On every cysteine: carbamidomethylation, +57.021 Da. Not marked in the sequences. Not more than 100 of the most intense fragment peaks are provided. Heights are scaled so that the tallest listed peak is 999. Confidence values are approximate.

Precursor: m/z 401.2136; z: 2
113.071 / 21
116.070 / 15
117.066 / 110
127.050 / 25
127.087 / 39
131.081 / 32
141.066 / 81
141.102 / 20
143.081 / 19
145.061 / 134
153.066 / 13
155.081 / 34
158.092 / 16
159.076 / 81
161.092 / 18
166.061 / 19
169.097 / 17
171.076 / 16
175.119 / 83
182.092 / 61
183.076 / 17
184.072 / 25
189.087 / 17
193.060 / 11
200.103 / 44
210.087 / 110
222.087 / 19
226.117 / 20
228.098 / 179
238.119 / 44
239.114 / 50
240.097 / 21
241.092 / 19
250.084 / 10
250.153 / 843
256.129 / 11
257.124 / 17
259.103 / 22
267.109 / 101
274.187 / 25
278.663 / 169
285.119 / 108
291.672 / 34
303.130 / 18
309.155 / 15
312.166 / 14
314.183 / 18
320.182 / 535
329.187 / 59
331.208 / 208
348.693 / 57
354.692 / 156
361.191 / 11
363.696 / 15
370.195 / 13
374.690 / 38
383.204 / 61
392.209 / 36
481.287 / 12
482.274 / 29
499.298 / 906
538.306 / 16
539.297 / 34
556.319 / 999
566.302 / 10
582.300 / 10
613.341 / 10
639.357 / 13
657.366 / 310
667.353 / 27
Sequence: GSTGPAGVR [99%]
PTMs: none; Formula: C32H56N12O12; Monoisotopic mass: 800.4141 Da; Mass error: -1.8 ppm; Intensity explained: 83%; Cleavages seen: 6 of 8; From protein: Collagen alpha-2(I) chain (Col1a2, P02466); Taxon: Rattus norvegicus; Order not shown by the fragments: G1-S2, P5-A6
Ion assignments: 117.066 = a2; 127.050 = b2-H2O; 127.087 = int. GP-CO; 131.081 = int. TG-CO; 141.066 = int. TG-H2O; 141.102 = int. PA-CO; 145.061 = b2; 155.081 = int. GP; 158.092 = y1-NH3; 159.076 = int. TG; 161.092 = int. ST-CO; 169.097 = int. PA; 171.076 = int. ST-H2O; 175.119 = y1; 189.087 = int. ST; 226.117 = int. GPA; 228.098 = b3-H2O; 238.119 = int. TGP-H2O; 250.153 = y5++; 256.129 = int. TGP; 274.187 = y2; 278.663 = y6++; 285.119 = b4-H2O; 303.130 = b4; 314.183 = y3-NH3; 320.182 = y7-H2O++; 329.187 = y7++; 331.208 = y3; 363.696 = y8-H2O++; 392.209 = prec-H2O++; 482.274 = y5-NH3; 499.298 = y5; 539.297 = y6-NH3; 556.319 = y6; 639.357 = y7-H2O; 657.366 = y7

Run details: The sample was taken from Rattus norvegicus. Sample details: material: decellularized polycaprolactone fiber reinforced biotube. enzyme=trypsin. MS instrument: Orbitrap Fusion | fragmentation: HCD.